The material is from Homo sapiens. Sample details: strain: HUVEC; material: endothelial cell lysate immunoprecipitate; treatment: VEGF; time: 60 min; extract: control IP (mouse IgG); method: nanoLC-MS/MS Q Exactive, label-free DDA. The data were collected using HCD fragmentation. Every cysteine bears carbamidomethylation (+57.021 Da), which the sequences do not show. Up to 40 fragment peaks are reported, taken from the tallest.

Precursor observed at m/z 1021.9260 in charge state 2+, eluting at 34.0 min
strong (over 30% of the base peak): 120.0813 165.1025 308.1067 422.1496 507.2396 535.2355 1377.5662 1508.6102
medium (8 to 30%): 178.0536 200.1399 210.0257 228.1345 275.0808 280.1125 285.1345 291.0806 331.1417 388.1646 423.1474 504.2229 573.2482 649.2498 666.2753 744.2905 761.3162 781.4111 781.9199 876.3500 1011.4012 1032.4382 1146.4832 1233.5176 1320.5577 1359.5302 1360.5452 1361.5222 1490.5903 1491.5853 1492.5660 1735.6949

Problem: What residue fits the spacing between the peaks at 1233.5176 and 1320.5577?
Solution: Between the peaks lies a gap of 87.0401, matching serine (S), for which the residue mass is 87.0320.

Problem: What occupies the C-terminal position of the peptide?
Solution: Asparagine (N)

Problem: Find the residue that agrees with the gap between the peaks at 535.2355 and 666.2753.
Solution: Difference 131.0398, in line with methionine (M) (residue mass 131.0405).

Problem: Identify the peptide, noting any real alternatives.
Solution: FCNIMGSSNGVDQEHFSN
Conf.: very strong

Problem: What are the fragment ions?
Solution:
120.08: imm. F
200.14: int. NI-CO
228.13: int. NI
275.08: int. CN
280.11: a2
285.13: int. HF
308.11: b2
388.16: int. CNI
422.15: b3
504.22: y4
507.24: a4
535.24: b4
649.25: b5-NH3
666.28: b5
744.29: y6-NH3
761.32: y6
876.35: y7
1011.40: b9
1032.44: y9
1146.48: y10
1233.52: y11
1320.56: y12
1360.55: y13-NH3
1377.57: y13
1490.59: y14-H2O
1491.59: y14-NH3
1508.61: y14

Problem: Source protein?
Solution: Tropomodulin-3 (TMOD3, Q9NYL9), residues 149 to 166.